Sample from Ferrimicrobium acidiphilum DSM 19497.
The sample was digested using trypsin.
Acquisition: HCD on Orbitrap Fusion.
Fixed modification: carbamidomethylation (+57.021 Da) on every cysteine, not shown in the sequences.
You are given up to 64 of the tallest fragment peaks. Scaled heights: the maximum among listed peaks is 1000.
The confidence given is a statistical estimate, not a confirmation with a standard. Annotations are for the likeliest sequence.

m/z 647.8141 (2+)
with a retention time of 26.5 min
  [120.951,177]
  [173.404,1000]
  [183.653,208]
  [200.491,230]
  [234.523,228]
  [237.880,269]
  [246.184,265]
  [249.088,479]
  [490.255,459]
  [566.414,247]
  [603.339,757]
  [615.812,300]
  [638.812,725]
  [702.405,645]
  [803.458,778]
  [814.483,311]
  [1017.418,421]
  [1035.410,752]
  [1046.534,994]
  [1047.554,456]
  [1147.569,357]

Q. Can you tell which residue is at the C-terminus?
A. That is lysine (K).

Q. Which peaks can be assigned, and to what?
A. {"y2 +VK": 246.18, "y4 +N(deam)E": 490.26, "y5 +I": 603.34, "y6 +V": 702.41, "y7 +T": 803.46, "y9 +NE": 1046.53, "y10 +T": 1147.57, "b2 +M(ox)T": 249.09, "p-18^2+": 638.81}

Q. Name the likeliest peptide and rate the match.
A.
1) M(ox)TNETVIN(deam)EVK: 95%

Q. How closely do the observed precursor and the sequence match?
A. With a calculated m/z of 647.8134, the error comes to +1.1 ppm.

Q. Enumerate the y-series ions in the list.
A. y2, y4, y5, y6, y7, y9 and y10.